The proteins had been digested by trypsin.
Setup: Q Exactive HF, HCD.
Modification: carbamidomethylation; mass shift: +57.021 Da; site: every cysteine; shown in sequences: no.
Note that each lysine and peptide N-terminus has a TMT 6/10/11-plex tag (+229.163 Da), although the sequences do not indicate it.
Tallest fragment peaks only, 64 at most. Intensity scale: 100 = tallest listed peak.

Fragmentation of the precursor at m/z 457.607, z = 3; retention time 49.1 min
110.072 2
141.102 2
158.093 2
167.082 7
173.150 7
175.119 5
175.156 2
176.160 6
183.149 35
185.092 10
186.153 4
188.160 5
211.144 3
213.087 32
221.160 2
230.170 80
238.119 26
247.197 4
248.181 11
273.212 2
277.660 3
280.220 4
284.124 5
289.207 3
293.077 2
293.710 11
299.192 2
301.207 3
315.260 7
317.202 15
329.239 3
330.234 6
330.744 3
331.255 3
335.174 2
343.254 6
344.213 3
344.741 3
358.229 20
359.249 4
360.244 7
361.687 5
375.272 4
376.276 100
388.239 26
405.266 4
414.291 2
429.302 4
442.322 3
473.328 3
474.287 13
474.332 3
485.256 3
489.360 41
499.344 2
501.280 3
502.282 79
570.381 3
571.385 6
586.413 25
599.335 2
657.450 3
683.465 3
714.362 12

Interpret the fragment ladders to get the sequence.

Precursor (3+) at m/z 457.607: neutral mass 1369.799 Da.

y fragments, read from the C-terminus, starting with one water and one proton (19.018):
y1 376.276: +357.258 = K(+229.16)
y2 489.360: +113.084 = L/I
y3 586.413: +97.053 = P
y4 657.450: +71.037 = A
The gap from the last y ion to the whole peptide (MH+) is 713.36, which corresponds to residues not identified by this step

Beginning at a proton (1.007), read the b ions from the N-terminus:
b1 317.202: +316.195 = S with the terminal +229.16
b2 388.239: +71.037 = A
b3 502.282: +114.043 = N
b4 599.335: +97.053 = P
b5 714.362: +115.027 = D

Matched to SANPDAPIK, 1369.797 Da calc. The steps do not tell L from I, so the letters chosen there are not shown by the ladders.

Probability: 99%
Fragment matches: internal PI-CO at 183.149 | internal PD-CO at 185.092 | internal PI at 211.144 | internal PD at 213.087 | cleaved tag at 230.170 | internal PDA at 284.124 | a1 at 289.207 | y3^2 at 293.710 | b1 at 317.202 | y1-NH3 at 359.249 | a2 at 360.244 | y1 at 376.276 | b2 at 388.239 | a3 at 474.287 | b3-NH3 at 485.256 | y2 at 489.360 | b3 at 502.282 | y3 at 586.413 | b4 at 599.335 | y4 at 657.450 | b5 at 714.362